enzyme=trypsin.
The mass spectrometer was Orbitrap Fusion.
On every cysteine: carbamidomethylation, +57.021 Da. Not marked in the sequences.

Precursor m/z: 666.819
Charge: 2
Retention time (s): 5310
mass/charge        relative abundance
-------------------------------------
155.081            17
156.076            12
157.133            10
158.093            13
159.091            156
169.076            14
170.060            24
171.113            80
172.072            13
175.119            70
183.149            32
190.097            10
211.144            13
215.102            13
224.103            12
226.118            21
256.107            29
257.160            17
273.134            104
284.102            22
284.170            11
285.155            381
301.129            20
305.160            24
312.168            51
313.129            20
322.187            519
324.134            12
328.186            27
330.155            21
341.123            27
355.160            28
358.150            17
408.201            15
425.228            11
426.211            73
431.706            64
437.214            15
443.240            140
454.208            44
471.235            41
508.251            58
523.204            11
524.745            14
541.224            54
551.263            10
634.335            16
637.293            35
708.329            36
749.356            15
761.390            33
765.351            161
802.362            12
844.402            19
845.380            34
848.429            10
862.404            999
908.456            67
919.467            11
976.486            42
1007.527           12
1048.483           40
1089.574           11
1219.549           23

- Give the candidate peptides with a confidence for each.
  LGNWPGAEADFR (prob. 99%)

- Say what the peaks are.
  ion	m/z
int. PG	155.08
y1-NH3	158.09
immonium W	159.09
b2	171.11
int. GN	172.07
y1	175.12
int. PGA	226.12
a3	257.16
int. NW-CO	273.13
b3	285.16
int. NW	301.13
y2-NH3	305.16
y2	322.19
int. PGAE	355.16
int. GNW	358.15
y8++	431.71
y3	437.21
a4	443.24
b4-NH3	454.21
b4	471.24
y4	508.25
y9++	524.75
int. PGAEAD	541.22
b5-NH3	551.26
y5	637.29
y6	708.33
y7	765.35
y8-H2O	844.40
y8-NH3	845.38
y8	862.40
y9	1048.48
y11	1219.55

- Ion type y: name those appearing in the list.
  y1, y2, y3, y4, y5, y6, y7, y8, y9 and y11.